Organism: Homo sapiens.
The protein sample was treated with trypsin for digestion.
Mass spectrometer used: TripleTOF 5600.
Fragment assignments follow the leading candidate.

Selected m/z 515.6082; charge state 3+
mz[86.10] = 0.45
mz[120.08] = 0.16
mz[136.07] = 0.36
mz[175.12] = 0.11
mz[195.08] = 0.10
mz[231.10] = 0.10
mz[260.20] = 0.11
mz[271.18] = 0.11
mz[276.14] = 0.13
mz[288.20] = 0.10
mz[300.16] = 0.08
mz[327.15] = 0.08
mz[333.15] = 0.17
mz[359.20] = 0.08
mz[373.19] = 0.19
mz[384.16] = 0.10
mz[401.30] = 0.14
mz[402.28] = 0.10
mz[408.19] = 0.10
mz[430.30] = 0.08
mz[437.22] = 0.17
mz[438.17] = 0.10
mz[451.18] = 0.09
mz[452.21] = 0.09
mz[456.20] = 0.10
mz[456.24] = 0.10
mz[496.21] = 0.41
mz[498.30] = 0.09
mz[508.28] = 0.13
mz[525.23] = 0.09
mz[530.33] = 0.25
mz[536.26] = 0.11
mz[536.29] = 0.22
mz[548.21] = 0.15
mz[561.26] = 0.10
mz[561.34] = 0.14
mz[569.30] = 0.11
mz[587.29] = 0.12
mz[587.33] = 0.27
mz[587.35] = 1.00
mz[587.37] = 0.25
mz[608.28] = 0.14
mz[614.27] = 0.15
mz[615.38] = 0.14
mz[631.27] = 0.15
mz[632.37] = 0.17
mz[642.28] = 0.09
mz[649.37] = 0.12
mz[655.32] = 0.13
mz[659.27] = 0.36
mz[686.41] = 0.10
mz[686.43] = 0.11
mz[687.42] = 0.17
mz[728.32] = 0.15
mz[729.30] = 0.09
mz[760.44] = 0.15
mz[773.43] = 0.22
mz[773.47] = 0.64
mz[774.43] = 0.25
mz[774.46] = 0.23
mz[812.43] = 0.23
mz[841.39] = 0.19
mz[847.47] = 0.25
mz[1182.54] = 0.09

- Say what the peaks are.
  {"y1": 175.12, "y2": 288.20, "y4": 530.33, "y5": 587.35, "y6": 686.41, "b4": 496.21, "b5": 659.27, "GFQ internal": 333.15, "imm(L/I)": 86.10, "imm(F)": 120.08, "imm(Y)": 136.07}

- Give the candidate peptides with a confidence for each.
  YGFQYISVGELLR
Confidence: 99%

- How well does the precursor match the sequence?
  The expected m/z is 515.6084, making the error -0.5 ppm.

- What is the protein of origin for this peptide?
  Adenylate kinase isoenzyme 5 (AK5, Q9Y6K8), residues 156 to 168.

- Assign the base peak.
  Ion y5 is the peak at m/z 587.35: the last 5 residues (GELLR), charge 1+.